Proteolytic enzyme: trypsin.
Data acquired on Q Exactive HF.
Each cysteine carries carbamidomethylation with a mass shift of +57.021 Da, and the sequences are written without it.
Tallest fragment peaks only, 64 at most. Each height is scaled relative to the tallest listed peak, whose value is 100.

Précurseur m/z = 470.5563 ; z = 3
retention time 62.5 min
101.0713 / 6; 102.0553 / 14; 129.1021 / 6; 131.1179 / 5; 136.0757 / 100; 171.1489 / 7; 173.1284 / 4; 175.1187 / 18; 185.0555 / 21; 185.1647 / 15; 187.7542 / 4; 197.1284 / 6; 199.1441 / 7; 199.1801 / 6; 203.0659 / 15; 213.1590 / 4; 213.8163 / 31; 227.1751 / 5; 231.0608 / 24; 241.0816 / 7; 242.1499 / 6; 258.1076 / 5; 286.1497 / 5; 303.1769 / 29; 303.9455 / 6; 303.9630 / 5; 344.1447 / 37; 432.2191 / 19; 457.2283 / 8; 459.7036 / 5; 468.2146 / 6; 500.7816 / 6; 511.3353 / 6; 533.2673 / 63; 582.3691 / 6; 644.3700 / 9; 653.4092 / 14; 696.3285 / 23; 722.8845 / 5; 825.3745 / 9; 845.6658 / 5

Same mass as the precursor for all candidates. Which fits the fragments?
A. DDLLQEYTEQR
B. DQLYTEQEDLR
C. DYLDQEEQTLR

The answer is DDLLQEYTEQR, option A. Tally of matched b and y ions: 9 for A, 1 for B and 1 for C.

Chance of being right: 99%
Fragment ions: 101.0713 immonium Q; 102.0553 immonium E; 136.0757 immonium Y; 175.1187 y_1; 199.1801 internal LL-CO; 203.0659 a_2; 227.1751 internal LL; 231.0608 b_2; 242.1499 internal LQ; 258.1076 internal QE; 286.1497 y_2-NH3; 303.1769 y_2; 344.1447 b_3; 432.2191 y_3; 457.2283 b_4; 468.2146 y_7-H2O^2+; 533.2673 y_4; 696.3285 y_5; 825.3745 y_6